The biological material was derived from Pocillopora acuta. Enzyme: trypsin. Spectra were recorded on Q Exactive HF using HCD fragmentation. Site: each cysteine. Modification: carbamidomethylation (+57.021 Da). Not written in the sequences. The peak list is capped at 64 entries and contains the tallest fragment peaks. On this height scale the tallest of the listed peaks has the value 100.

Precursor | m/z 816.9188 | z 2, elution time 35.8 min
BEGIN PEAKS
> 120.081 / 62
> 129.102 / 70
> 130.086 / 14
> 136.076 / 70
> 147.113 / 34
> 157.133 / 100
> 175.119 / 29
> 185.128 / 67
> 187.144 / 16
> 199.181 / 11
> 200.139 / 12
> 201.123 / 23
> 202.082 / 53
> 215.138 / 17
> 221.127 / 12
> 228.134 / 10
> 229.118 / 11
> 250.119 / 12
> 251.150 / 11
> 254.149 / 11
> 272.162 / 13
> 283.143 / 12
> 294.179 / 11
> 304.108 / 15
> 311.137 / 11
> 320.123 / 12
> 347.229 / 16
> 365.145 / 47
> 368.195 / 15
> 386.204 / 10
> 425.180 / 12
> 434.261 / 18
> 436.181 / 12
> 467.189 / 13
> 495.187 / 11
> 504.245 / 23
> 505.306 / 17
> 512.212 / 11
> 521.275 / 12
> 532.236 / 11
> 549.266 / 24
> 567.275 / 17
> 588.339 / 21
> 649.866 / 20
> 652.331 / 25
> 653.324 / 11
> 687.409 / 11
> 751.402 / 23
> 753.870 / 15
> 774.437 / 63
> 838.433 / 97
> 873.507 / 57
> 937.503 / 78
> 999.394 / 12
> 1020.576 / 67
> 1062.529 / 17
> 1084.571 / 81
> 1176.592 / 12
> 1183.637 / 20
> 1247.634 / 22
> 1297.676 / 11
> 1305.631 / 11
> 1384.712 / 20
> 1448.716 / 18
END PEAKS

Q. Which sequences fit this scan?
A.
* AISNYFVSVM[Oxidation]ASSLK - 99%

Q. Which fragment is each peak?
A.
mz,ion
120.081,imm F
129.102,y1-H2O
130.086,y1-NH3
136.076,imm Y
147.113,y1
157.133,a2
185.128,b2
201.123,IS internal
202.082,SN internal
254.149,b3-H2O
272.162,b3
283.143,YF-CO internal
311.137,YF internal
347.229,y3
365.145,SNY internal
368.195,b4-H2O
386.204,b4
425.180,NYF internal
434.261,y4
512.212,SNYF internal
521.275,a5
532.236,b5-NH3
549.266,b5
588.339,y6-CH4SO
652.331,y6
751.402,y7
774.437,y8-CH4SO
838.433,y8
873.507,y9-CH4SO
937.503,y9
1020.576,y10-CH4SO
1084.571,y10
1183.637,y11-CH4SO
1247.634,y11
1297.676,y12-CH4SO
1384.712,y13-CH4SO
1448.716,y13

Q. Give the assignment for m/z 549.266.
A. The ion b5 accounts for m/z 549.266: the first 5 residues (AISNY), charge 1+.

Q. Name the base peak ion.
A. The identity of the m/z 157.133 peak is a2: the first 2 residues (AI), charge 1+, minus CO.

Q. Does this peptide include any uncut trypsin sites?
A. No, none.